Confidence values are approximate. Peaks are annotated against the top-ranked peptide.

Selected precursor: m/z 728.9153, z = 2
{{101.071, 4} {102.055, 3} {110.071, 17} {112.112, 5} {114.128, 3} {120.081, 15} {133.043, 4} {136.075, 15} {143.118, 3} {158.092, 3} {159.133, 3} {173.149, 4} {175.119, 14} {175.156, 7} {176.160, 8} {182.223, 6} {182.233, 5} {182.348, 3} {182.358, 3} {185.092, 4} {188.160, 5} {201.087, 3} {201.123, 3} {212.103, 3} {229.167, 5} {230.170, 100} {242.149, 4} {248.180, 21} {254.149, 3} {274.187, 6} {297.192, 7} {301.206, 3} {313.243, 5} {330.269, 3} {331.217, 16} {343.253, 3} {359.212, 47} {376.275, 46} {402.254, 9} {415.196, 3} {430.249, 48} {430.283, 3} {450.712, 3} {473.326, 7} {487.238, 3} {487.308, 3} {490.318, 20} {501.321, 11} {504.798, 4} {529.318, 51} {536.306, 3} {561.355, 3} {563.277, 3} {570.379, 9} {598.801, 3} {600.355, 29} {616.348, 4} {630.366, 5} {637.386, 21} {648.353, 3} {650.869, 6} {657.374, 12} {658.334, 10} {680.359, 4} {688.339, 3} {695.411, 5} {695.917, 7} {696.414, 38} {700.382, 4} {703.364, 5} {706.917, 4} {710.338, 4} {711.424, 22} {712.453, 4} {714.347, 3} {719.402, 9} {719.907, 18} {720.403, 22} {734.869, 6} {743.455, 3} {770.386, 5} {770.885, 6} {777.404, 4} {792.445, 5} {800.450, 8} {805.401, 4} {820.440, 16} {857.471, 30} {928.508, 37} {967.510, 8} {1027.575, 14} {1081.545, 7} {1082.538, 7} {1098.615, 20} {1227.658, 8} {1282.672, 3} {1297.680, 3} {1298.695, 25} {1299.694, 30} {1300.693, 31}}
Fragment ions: y1 at 376.275, y2 at 490.318, y3 at 637.386, y4 at 800.450, y5 at 857.471, y6 at 928.508, y7 at 1027.575, y8 at 1098.615, b1 at 359.212, b2 at 430.249, b3 at 529.318, b4 at 600.355, b5 at 657.374, b6 at 820.440, b7 at 967.510, b8 at 1081.545, a1 at 331.217, a2 at 402.254, a3 at 501.321, a6 at 792.445, parent-H2O++ at 719.907, parent-NH3++ at 720.403, internal-AVA at 242.149, imm E at 102.055, imm F at 120.081, imm Y at 136.075, whole tag at 230.170
Candidates, best first:
1. [TMT6plex]-EAVAGYFNK[TMT6plex]	0.99
PTMs: a TMT 6/10/11-plex tag on the N-terminus and a TMT 6/10/11-plex tag on K9; Molecular formula: C62[13C]8H107N13[15N]2O18; Calculated monoisotopic mass: 1455.8128 Da; Share of listed intensity explained: 57%; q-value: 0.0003; Residues the ladder does not order: none

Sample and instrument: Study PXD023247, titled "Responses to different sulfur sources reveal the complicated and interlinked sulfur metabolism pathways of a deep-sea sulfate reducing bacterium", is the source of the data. Material from Oceanidesulfovibrio marinus was analysed. The sample: run type: fraction series; strain: CS1; material: cells. Peptides were produced with trypsin as the protease. Instrument: Q Exactive Plus; fragmentation: HCD.